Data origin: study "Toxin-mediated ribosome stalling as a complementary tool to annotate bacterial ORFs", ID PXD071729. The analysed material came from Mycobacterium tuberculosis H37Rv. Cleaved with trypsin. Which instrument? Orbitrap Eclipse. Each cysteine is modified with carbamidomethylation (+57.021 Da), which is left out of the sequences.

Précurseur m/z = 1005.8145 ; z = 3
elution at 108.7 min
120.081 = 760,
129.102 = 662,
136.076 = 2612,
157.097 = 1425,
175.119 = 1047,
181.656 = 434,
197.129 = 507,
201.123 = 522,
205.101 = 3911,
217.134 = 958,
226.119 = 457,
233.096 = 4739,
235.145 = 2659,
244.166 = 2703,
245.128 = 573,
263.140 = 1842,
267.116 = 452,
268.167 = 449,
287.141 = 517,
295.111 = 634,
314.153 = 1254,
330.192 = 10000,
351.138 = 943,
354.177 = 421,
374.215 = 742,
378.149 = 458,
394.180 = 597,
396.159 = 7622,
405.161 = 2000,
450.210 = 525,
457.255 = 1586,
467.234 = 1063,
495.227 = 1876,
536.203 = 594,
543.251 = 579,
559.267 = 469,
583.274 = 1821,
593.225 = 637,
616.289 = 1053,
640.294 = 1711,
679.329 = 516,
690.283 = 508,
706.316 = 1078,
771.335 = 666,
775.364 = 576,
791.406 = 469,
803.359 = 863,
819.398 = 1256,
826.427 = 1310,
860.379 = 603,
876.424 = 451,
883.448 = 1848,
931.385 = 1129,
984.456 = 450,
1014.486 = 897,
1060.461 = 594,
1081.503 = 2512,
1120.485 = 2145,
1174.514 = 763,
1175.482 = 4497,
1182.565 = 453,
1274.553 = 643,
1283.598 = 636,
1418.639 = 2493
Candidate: RDAEAYLGEDITDAVITTPAYFNDAQR (strong, 90%)
Mods: none
Elemental formula: C131H199N35O47
Calculated monoisotopic mass: 3014.4258 Da
Mass error: -1.4 ppm
Matched intensity: 19%
Backbone bonds with an ion: 12 of 26
Protein: Chaperone protein DnaK (dnaK, P9WMJ9)
Protein positions: 101-127
Observed mass: 3014.422 Da
Residues the ladder does not order: R1-A5, E9-D10, I11-I16, A20-N23, A25-Q26
Fragment ions: 136.076 -> imm Y, 1081.503 -> y9, 1120.485 -> b10, 583.274 -> y10-NH3^2, 819.398 -> b7, 706.316 -> b6, 175.119 -> y1, 120.081 -> imm F, 374.215 -> y3, 1283.598 -> y11, 543.251 -> b5, 245.128 -> y4^2, 791.406 -> a7, 1182.565 -> y10, 876.424 -> b8, 984.456 -> y8
Probably mixed in: TMYVVPFCMGPLGAEDPK (2+), giving 233.096 -> b2, 244.166 -> y2, 396.159 -> b3, 495.227 -> b4, 826.427 -> y8, 883.448 -> y9, 1418.639 -> y13